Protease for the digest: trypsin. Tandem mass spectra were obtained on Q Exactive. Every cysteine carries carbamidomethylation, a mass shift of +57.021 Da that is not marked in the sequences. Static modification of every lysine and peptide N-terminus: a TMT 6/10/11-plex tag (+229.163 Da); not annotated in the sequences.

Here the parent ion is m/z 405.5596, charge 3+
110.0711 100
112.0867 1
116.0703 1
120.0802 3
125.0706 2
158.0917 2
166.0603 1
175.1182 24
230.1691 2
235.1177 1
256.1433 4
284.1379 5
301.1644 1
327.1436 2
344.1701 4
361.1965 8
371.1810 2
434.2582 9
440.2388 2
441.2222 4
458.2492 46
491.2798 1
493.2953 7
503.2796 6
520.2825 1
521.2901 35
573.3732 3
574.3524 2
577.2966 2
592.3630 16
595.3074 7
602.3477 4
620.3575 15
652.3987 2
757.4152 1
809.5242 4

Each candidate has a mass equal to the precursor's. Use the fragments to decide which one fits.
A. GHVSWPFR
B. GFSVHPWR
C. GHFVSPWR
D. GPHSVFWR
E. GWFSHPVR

Pick B, GFSVHPWR. Per candidate, the matched b and y ions number 1 for A, 8 for B, 4 for C, 2 for D and 1 for E.

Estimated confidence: very strong
What each peak is: H immonium (110.0711), R-17 immonium (112.0867), F immonium (120.0802), y1-17 (158.0917), y1 (175.1182), tag ion (230.1691), int HP (235.1177), int PW-28 (256.1433), int PW (284.1379), y2-17 (344.1701), y2 (361.1965), b2 (434.2582), y3-18 (440.2388), y3-17 (441.2222), y3 (458.2492), a3 (493.2953), b3-18 (503.2796), b3 (521.2901), y4-18 (577.2966), a4 (592.3630), y4 (595.3074), b4-18 (602.3477), b4 (620.3575), b5 (757.4152)